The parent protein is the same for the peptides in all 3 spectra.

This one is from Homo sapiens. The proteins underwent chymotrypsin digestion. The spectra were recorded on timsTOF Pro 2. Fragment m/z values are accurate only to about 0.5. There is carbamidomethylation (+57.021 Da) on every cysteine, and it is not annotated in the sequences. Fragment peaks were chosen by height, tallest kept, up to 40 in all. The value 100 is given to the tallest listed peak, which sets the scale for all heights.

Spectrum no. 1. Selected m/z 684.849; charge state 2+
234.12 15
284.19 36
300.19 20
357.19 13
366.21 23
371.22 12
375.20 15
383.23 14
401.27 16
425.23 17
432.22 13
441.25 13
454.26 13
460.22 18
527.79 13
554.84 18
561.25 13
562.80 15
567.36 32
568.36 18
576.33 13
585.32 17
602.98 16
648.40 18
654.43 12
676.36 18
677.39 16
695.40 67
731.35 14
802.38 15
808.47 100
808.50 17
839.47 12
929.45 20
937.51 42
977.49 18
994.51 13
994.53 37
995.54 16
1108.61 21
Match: TCLGELGAIAQVH
Est. probability: 0.99
Fragment matches: 234.12: a2, 357.19: b3-18, 366.21: y3-17, 375.20: b3, 383.23: y3, 432.22: b4, 454.26: y4, 561.25: b5, 567.36: y5, 695.40: y7, 731.35: b7, 802.38: b8, 808.47: y8, 937.51: y9, 977.49: y10-17, 994.53: y10, 995.54: y10+i

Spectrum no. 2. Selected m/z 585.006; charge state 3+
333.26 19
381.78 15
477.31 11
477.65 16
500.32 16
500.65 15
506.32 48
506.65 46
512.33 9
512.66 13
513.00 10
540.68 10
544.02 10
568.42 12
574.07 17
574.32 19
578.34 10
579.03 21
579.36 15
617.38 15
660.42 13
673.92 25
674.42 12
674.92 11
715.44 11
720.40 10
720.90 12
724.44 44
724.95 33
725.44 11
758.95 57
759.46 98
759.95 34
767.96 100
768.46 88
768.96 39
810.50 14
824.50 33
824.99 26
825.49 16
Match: KRIVAPPGGRSNITSLS
Est. probability: 0.99
Fragment matches: 333.26: b6(2+), 381.78: b7(2+), 568.42: b5, 579.03: prec-18(3+), 617.38: b12(2+) or y6-17, 673.92: b13(2+), 724.44: b14(2+), 758.95: b15-18(2+), 767.96: b15(2+), 824.50: b16(2+)

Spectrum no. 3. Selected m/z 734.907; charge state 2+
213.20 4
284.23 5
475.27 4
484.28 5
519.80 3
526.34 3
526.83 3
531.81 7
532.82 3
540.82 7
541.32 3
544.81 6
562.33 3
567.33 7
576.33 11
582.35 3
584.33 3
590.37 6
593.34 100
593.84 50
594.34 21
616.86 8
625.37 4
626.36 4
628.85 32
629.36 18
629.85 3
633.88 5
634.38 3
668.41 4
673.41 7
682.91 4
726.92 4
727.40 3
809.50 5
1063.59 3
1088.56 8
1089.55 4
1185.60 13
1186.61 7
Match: IVAPPGGRSNITSLS
Est. probability: 0.99
Fragment matches: 213.20: b2, 284.23: b3, 544.81: y11(2+), 593.34: y12(2+), 628.85: y13(2+), 634.38: y6, 1088.56: y11, 1089.55: y11+i, 1185.60: y12, 1186.61: y12+i

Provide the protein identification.
Dihydropyrimidinase-related protein 3 (DPYSL3, Q14195).

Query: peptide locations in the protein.
TCLGELGAIAQVH (186-198), KRIVAPPGGRSNITSLS (554-570), IVAPPGGRSNITSLS (556-570).

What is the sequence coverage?
The protein has 570 residues and they cover 30 of them (5%).